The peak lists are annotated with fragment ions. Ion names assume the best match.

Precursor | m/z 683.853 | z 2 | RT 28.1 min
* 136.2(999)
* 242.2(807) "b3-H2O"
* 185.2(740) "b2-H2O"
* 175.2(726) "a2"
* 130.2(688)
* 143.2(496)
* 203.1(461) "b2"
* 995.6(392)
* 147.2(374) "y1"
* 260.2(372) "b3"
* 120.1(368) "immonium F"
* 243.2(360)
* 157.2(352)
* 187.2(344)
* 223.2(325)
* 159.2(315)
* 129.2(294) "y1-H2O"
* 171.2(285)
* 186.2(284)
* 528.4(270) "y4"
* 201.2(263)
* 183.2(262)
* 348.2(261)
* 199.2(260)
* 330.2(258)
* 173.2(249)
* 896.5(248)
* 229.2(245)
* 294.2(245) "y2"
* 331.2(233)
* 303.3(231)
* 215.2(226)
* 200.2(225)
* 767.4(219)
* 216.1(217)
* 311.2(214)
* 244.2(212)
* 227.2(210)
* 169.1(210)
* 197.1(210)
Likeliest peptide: TTGIVETHFSFK
Probability: 90%
Modifications: none
Monoisotopic mass: 1365.6929 Da
Backbone bonds with an ion: 5 of 11
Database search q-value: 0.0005
Source protein: Guanine nucleotide-binding protein G(I) subunit alpha (411704, A0A7M7TFD6)
Species: Apis mellifera
Observed mass: 1365.691 Da
Residues whose order the peaks leave open: I4-H8, F9-S10

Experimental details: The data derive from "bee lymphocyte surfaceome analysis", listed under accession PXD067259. Origin (species): Apis mellifera. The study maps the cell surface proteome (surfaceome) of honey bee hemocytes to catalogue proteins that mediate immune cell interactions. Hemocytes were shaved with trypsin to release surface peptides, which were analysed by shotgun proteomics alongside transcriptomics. The peptides result from digestion with trypsin. The spectra come from Orbitrap Exploris 240, and fragmentation was by HCD. The fragment scans are low resolution (about ±0.5 m/z).